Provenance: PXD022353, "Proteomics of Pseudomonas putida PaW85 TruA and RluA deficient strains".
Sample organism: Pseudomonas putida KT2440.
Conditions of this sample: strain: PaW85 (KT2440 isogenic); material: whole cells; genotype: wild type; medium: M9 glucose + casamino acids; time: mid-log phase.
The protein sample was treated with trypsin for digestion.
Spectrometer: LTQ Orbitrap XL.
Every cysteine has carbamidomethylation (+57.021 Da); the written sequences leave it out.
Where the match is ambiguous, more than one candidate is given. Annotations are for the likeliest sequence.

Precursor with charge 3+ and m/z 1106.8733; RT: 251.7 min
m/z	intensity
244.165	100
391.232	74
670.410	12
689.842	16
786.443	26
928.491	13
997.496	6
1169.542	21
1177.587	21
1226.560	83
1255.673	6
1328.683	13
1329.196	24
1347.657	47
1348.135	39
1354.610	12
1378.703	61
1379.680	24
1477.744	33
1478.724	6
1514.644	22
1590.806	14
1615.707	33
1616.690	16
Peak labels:
244.165 → y2 +PK
391.232 → y3 +F
997.496 → y8
1169.542 → y10 +GD
1226.560 → y11 +G
1354.610 → y12 +Q
1514.644 → y13 +C
1615.707 → y14 +T
689.842 → b12++
1477.744 → b13 +V
1590.806 → b14 +I
Best candidate: DAYSIEELKTLDVILTCQGGDYTNEVFPK
Probability: 0.90
Modified residues: only the fixed ones; Chemical formula: C147H228N34O51S; Error: -1.0 ppm; Bonds covered: 11 of 28; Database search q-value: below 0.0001; From protein: Aspartate-semialdehyde dehydrogenase (asd, Q88LE4); Precursor neutral mass: 3317.598 Da; Order not fixed by the main ion series: D1-D12, G20-D21, Y22-V26, P28-K29